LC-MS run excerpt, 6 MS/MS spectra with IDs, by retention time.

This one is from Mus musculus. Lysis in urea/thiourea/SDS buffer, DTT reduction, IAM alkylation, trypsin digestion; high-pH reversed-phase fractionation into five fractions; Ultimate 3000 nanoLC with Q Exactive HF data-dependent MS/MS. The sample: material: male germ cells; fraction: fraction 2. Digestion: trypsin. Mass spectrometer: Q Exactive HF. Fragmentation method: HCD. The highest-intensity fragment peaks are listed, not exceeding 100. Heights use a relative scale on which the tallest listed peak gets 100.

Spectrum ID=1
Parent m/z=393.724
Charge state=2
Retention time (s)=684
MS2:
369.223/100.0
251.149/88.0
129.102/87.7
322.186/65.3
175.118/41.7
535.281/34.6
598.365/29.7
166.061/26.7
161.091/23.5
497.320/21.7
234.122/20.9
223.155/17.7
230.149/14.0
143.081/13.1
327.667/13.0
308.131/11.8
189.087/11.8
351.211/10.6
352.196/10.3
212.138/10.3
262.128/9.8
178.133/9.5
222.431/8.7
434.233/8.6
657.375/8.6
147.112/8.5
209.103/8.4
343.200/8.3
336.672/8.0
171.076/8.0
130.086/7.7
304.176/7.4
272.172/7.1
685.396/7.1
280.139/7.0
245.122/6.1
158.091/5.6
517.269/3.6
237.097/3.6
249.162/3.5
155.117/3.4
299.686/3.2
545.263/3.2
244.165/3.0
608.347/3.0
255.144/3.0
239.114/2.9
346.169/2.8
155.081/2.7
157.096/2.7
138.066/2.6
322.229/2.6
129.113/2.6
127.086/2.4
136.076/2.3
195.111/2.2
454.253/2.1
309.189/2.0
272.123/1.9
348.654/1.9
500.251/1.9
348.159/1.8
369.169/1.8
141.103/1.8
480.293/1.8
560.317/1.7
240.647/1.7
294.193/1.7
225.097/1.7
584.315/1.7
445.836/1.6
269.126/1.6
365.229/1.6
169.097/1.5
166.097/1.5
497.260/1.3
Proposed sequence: TSTKPPR
Certainty: 0.99
Close rivals: nothing close
Backbone bonds with an ion: 6 of 6
Protein match: Zinc finger, MYM domain containing 1 (Zmym1, Q3TJB1)
Fragment ions: 129.113: imm(R) | 158.091: y1-NH3 | 161.091: a2 | 171.076: b2-H2O | 175.118: y1 | 189.087: b2 | 240.647: y4-NH3++ | 249.162: y4++ | 255.144: y2-NH3 | 272.123: b3-H2O | 272.172: y2 | 299.686: y5++ | 343.200: y6++ | 351.211: y3-H2O | 352.196: y3-NH3 | 369.223: y3 | 480.293: y4-NH3 | 497.320: y4 | 598.365: y5 | 685.396: y6

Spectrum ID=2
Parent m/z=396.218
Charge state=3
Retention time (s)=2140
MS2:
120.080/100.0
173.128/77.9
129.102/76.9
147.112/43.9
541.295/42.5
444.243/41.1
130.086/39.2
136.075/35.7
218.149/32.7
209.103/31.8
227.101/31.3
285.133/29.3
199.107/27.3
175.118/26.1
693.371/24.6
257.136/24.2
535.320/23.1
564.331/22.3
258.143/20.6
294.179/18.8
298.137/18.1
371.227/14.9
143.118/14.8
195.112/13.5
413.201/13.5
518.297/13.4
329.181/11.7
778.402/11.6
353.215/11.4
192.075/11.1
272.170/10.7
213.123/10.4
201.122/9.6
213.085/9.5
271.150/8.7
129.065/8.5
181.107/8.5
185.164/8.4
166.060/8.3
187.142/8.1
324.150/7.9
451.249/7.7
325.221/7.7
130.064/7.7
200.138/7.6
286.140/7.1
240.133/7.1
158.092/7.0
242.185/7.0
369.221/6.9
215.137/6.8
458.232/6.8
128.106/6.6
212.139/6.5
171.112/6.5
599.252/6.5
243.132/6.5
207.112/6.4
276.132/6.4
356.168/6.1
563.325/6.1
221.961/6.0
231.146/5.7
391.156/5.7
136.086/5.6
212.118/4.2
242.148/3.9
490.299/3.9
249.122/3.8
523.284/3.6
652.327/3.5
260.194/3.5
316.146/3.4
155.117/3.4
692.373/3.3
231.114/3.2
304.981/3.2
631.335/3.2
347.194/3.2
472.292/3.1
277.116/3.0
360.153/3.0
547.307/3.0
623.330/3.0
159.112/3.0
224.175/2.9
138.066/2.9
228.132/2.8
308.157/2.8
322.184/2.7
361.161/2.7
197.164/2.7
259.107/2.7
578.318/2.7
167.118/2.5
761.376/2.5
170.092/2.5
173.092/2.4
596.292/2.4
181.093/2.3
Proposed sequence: KIEFQPPEAK
Certainty: 0.99
Close rivals: nothing close
Backbone bonds with an ion: 8 of 9
Protein match: (E3-independent) E2 ubiquitin-conjugating enzyme UBE2O (Ube2o, Q6ZPJ3)
Fragment ions: 120.080: imm(F) | 129.102: y1-H2O | 130.086: y1-NH3 | 147.112: y1 | 200.138: y2-H2O | 201.122: y2-NH3 | 218.149: y2 | 224.175: b2-H2O | 242.185: b2 | 271.150: y5++ | 298.137: int. PEA | 329.181: y3-H2O | 347.194: y3 | 353.215: b3-H2O | 371.227: b3 | 444.243: y4 | 490.299: a4 | 518.297: b4 | 523.284: y5-H2O | 541.295: y5 | 652.327: y6-NH3

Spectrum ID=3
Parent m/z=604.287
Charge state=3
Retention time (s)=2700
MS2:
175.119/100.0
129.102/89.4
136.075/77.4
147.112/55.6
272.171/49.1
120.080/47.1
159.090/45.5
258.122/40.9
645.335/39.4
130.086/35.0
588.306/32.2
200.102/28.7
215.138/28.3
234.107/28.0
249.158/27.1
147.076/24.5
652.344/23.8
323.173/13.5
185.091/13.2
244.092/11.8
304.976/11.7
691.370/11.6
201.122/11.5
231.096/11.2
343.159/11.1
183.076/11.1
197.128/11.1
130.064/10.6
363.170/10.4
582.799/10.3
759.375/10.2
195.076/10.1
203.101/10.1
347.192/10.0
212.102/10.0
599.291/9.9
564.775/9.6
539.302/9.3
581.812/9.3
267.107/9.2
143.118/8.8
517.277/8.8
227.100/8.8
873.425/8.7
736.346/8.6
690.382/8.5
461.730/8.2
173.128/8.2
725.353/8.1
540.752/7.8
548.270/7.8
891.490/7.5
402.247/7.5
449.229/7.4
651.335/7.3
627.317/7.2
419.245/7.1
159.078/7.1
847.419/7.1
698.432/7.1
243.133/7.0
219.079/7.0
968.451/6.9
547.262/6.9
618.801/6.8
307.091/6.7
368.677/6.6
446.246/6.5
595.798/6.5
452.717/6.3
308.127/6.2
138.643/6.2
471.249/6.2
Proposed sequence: NPEISHM[Oxidation]LNNPELMR
Certainty: 0.90
Close rivals: nothing close
Backbone bonds with an ion: 6 of 14
Protein match: Ubiquilin-4 (Ubqln4, Q99NB8)
Fragment ions: 175.119: y1 | 195.076: b2-NH3 | 212.102: b2 | 323.173: y5++ | 419.245: y3 | 627.317: y5-H2O | 645.335: y5 | 759.375: y6 | 873.425: y7

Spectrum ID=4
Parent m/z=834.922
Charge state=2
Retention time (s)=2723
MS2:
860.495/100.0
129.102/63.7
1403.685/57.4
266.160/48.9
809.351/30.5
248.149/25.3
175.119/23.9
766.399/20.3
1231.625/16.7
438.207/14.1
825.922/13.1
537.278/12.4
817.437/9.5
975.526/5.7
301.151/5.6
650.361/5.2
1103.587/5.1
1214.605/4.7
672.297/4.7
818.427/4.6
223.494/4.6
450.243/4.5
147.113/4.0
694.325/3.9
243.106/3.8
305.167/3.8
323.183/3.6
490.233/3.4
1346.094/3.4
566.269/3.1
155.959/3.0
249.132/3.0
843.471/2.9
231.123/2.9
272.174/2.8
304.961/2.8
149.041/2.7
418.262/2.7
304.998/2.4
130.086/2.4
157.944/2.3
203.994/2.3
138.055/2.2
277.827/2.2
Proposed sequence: HKGDQQDPLLSQFR
Certainty: 0.99
Close rivals: nothing close
Backbone bonds with an ion: 11 of 13
Protein match: Gem (Nuclear organelle) associated protein 4 (Gemin4, Q6P6L6)
Fragment ions: 175.119: y1 | 248.149: b2-H2O | 249.132: b2-NH3 | 266.160: b2 | 301.151: int. KGD | 305.167: b3-H2O | 323.183: b3 | 438.207: b4 | 450.243: y3 | 537.278: y4 | 566.269: b5 | 650.361: y5 | 694.325: b6 | 766.399: y13++ | 809.351: b7 | 825.922: parent-H2O++ | 843.471: y7-NH3 | 860.495: y7 | 975.526: y8 | 1103.587: y9 | 1214.605: y10-NH3 | 1231.625: y10 | 1403.685: y12

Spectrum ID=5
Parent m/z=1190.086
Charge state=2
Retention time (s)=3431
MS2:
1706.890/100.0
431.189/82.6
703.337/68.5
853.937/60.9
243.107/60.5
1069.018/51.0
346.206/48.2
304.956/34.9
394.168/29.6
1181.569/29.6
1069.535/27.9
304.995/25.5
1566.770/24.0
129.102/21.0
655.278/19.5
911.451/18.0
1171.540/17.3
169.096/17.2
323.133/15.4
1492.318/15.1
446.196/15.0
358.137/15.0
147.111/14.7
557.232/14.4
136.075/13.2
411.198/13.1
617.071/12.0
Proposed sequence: QNPAFDPAEARPTPALPMEAQK
Certainty: 0.90
Close rivals: nothing close
Backbone bonds with an ion: 7 of 21
Protein match: Chromosome alignment-maintaining phosphoprotein 1 (Champ1, Q8K327)
Fragment ions: 129.102: y1-H2O | 147.111: y1 | 169.096: int. PA | 243.107: b2 | 323.133: b3-NH3 | 346.206: y3 | 394.168: b4-NH3 | 411.198: b4 | 431.189: int. PAFD | 557.232: int. PMEAQ | 655.278: b6-H2O | 703.337: y6 | 853.937: y16++ | 911.451: y17++ | 1069.018: y20++ | 1181.569: parent-NH3++ | 1706.890: y16

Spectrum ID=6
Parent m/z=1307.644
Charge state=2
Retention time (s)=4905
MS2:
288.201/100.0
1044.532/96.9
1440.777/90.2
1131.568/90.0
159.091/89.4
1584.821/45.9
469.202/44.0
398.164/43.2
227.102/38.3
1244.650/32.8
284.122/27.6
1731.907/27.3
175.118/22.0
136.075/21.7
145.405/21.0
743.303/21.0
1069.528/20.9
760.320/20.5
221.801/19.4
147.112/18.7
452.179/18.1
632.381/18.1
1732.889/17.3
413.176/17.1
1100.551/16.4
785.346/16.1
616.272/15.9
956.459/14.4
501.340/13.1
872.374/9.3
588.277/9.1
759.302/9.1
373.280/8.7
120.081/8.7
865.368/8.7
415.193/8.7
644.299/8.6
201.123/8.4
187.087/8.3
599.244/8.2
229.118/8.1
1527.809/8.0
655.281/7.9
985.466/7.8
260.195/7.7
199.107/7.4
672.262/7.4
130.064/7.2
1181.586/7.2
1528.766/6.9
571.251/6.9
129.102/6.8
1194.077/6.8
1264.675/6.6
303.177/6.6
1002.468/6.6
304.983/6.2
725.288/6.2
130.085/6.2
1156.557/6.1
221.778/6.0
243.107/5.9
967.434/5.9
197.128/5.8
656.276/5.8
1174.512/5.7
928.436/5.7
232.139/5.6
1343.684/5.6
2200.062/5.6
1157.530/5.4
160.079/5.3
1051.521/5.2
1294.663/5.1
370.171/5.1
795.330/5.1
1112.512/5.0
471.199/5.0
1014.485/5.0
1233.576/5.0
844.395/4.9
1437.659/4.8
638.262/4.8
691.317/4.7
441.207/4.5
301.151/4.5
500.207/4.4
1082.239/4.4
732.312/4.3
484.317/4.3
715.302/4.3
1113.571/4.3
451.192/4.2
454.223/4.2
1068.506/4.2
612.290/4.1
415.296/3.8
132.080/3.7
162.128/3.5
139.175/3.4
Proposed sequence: EVWPEGNAFGSPVISPGEEMQLLK
Certainty: 0.99
Close rivals: nothing close
Backbone bonds with an ion: 14 of 23
Protein match: Protein timeless homolog (Timeless, Q9R1X4)
Fragment ions: 120.081: imm(F) | 129.102: y1-H2O | 130.085: y1-NH3 | 147.112: y1 | 159.091: imm(W) | 197.128: int. PV | 199.107: int. PE-CO | 201.123: a2 | 227.102: int. PE | 229.118: b2 | 243.107: int. GNA | 260.195: y2 | 284.122: int. PEG | 373.280: y3 | 398.164: int. PEGN | 415.193: b3 | 469.202: int. PEGNA | 484.317: y4-NH3 | 501.340: y4 | 616.272: int. PEGNAF | 632.381: y5 | 672.262: int. PGEEMQ | 795.330: b7-NH3 | 865.368: b8-H2O | 1044.532: y9 | 1100.551: y21++ | 1113.571: y10-H2O | 1131.568: y10 | 1174.512: b11 | 1244.650: y11 | 1440.777: y13 | 1527.809: y14 | 1584.821: y15 | 1731.907: y16 | 2200.062: y21